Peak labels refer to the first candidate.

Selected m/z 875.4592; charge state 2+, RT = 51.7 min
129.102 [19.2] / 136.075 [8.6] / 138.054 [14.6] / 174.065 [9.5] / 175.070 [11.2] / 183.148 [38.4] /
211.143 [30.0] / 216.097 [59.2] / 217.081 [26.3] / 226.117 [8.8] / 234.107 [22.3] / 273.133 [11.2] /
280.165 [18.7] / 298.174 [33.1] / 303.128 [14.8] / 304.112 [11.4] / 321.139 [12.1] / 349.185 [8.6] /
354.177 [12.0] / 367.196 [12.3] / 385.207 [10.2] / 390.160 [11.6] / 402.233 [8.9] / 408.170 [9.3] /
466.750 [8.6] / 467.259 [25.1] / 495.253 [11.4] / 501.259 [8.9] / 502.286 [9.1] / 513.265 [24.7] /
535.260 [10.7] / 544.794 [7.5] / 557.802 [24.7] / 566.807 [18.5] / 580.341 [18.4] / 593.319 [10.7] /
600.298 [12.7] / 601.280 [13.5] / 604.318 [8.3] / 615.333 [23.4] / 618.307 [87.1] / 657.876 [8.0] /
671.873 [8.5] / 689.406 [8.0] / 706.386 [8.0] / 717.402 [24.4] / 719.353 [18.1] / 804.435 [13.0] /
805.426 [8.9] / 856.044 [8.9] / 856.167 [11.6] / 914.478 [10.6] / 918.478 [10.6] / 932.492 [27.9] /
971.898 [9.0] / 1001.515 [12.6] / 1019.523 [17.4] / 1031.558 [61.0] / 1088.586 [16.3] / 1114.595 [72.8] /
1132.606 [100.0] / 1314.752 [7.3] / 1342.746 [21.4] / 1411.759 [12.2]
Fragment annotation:
* 234.107 = y2
* 321.139 = y3
* 408.170 = y4
* 618.307 = y6
* 719.353 = y7
* 211.143 = b2
* 467.259 = b4
* 580.341 = b5
* 717.402 = b6
* 804.435 = b7
* 932.492 = b8
* 466.750 = b8²⁺
* 1031.558 = b9
* 1132.606 = b10
* 566.807 = b10²⁺
* 615.333 = b11²⁺
* 1342.746 = b12
* 671.873 = b12²⁺
* 216.097 = y2-H2O
* 217.081 = y2-NH3
* 303.128 = y3-H2O
* 304.112 = y3-NH3
* 390.160 = y4-H2O
* 600.298 = y6-H2O
* 601.280 = y6-NH3
* 914.478 = b8-H2O
* 1114.595 = b10-H2O
* 557.802 = b10-H2O²⁺
* 1411.759 = b13-H2O
* 706.386 = b13-H2O²⁺
* 183.148 = a2
* 689.406 = a6
* 1314.752 = a12
* 175.070 = int SS
* 226.117 = int PQ
* 280.165 = int VTP-H2O
* 298.174 = int VTP
* 354.177 = int PQQ
* 385.207 = int PLSS
* 513.265 = int PLSSQ
* 604.318 = int PQQIH
Putative peptide: LPQQIHSQVTPLSSQS 0.99
Modifications: none
Chemical formula: C75H124N22O26
Bond coverage: 12 of 15
Protein's organism: Homo sapiens
Precursor neutral mass: 1748.904 Da

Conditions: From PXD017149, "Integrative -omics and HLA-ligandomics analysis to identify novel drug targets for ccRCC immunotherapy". The sample derives from Homo sapiens. The sample: material: tumor tissue; clinical group: clear cell renal cell carcinoma; extract: HLA class II peptides (Tü39 and L243 immunoprecipitation). Note that the peptides were measured with no protease digestion. Instrument = LTQ Orbitrap; fragmentation = HCD.